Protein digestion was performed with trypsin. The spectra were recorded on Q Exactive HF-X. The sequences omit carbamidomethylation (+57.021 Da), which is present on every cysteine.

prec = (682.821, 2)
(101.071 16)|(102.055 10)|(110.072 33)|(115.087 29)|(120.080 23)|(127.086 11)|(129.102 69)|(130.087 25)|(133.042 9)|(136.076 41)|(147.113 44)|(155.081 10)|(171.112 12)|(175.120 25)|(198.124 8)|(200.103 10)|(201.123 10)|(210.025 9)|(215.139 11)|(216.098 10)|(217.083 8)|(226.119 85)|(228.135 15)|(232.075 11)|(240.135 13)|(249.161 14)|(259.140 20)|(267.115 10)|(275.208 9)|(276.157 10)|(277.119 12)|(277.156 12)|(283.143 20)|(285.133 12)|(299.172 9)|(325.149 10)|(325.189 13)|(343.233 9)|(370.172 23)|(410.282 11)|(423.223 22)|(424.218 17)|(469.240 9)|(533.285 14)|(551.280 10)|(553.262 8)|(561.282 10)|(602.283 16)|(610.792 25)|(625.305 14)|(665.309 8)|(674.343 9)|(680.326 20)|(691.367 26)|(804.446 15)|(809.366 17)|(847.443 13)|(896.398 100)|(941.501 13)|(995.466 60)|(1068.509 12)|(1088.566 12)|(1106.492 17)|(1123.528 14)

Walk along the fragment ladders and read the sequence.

Converting the precursor at m/z 682.821 (2+) to neutral mass gives 1363.627 Da.

y ions read from the C-terminal end; the starting point is water plus a proton (19.018):
y1 147.113: +128.095 = K
y2 276.157: +129.044 = E
y3 423.223: +147.066 = F
y4 551.280: +128.057 = Q
y5 680.326: +129.046 = E
y6 809.366: +129.040 = E
y7 896.398: +87.032 = S
y8 995.466: +99.068 = V
y9 1123.528: +128.062 = Q
Spacing between the final y ion and MH+: 241.11 = a gap (residues unknown)

The b ions, taken from the N-terminus, build up from a proton (1.007):
b ion 370.172: +369.165 = a gap (residues unknown)
b ion 469.240: +99.068 = V

Combined: <gap 241.11>QVSEEQFEK. These steps give only the mass of each gap.

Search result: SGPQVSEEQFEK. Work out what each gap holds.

241.11 Da is SGP, whose residues add up to 241.106.
The whole peptide comes to 1363.626 Da, against 1363.627 measured.

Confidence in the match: 0.99
Interpreted peaks: 147.113 is y1; 276.157 is y2; 423.223 is y3; 551.280 is y4; 680.326 is y5; 809.366 is y6; 896.398 is y7; 995.466 is y8; 1123.528 is y9; 610.792 is y10++; 370.172 is b4; 469.240 is b5; 129.102 is y1-H2O; 130.087 is y1-NH3; 1106.492 is y9-NH3; 553.262 is y9-H2O++; 602.283 is y10-NH3++; 325.189 is int(PQV); 101.071 is immonium Q; 102.055 is immonium E; 120.080 is immonium F